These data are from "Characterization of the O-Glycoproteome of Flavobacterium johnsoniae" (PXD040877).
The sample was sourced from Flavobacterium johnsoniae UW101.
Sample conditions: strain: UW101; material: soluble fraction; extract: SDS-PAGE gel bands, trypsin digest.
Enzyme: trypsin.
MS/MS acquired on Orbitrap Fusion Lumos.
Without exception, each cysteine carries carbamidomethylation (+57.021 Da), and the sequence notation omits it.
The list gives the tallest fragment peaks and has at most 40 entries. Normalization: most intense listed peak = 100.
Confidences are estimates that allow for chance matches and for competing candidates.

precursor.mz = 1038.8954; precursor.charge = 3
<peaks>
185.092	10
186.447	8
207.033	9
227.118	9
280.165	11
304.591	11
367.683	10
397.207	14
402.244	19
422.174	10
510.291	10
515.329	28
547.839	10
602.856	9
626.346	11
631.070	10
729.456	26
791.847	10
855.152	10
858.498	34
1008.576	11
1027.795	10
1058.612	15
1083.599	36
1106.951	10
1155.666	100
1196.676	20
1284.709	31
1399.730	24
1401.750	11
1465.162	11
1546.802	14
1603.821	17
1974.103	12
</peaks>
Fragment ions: y3 (402.244), y4 (515.329), y6 (729.456), y7 (858.498), y9 (1058.612), y10 (1155.666), y11 (1284.709), y12 (1399.730), y13 (1546.802), y14 (1603.821), b6 (626.346), b11 (1083.599), b12 (1196.676), internal PDAI (397.207), internal PDAIL (510.291)
Sequence: KTPDAILTSVGILTTGFDEPTVETIILNR - probable, 90%
PTMs: none
Elemental formula: C139H232N34O46
Bonds covered: 13 of 28
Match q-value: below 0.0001
Protein: Type III restriction enzyme, res subunit (Fjoh_2849, A5FG06)
Location: 295-323
Measured neutral mass: 3113.664 Da
Order not fixed by the main ion series: K1-I6, L7-G11, L13-T15, T21-V22, T24-I25, L27-R29